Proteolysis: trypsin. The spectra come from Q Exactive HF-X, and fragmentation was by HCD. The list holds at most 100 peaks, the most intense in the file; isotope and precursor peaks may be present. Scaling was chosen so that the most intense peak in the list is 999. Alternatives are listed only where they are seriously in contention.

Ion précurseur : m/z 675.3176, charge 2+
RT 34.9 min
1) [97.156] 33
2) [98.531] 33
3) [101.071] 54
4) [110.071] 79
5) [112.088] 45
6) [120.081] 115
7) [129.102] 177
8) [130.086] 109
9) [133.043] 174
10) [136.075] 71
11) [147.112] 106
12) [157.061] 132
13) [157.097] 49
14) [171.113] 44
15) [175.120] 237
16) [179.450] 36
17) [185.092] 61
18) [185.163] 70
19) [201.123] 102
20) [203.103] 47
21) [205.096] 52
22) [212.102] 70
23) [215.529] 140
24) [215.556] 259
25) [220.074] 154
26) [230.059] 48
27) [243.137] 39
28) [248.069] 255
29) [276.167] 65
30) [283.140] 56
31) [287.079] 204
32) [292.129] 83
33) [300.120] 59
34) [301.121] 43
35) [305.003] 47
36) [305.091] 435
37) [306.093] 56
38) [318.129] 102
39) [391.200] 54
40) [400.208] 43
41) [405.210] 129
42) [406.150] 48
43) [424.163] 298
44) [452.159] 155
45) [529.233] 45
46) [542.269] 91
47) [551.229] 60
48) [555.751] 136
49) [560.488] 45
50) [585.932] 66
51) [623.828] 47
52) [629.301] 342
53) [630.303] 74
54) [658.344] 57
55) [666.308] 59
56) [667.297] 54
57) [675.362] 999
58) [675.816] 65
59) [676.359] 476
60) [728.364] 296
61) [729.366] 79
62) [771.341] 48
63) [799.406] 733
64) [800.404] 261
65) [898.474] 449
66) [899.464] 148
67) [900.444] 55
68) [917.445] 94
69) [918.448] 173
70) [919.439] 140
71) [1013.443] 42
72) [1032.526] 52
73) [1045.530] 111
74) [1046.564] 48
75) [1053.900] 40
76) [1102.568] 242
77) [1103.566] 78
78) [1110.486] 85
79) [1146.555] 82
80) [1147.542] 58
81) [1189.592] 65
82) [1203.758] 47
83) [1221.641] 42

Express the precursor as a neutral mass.
The m/z less the proton mass (1.00728), all multiplied by 2, is 1348.621 Da.

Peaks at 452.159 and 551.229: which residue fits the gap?
A difference of 99.070 is observed; it matches valine (V), residue mass 99.068.

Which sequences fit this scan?
#1 C(cam)SGFVAVSHTER	near certain

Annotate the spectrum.
y7 799.406; y8 898.474; b3 305.091; y5 629.301; a4 424.163; y6 728.364; y7 13C 800.404; b2 248.069; y10 1102.568; y1 175.120; b3-18 287.079; a1 133.043; b4 452.159; a2 220.074; y3 405.210; imm(F) 120.081; y9 1045.530; y4 542.269; int(SGF) 292.129; y6 13C 729.366; imm(H) 110.071; y10 13C 1103.566; y5 13C 630.303; y11 1189.592; b5 551.229; p-18(2+) 666.308; b3 13C 306.093; y7-18(2+) 391.200; int(GF) 205.096; b2-18 230.059; imm(R-17) 112.088; int(VA) 171.113; y7(2+) 400.208

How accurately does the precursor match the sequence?
Using the theoretical m/z of 675.3170, one obtains an error of +0.9 ppm.

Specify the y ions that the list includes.
y1, y3, y4, y5, y6, y7, y8, y9, y10 and y11.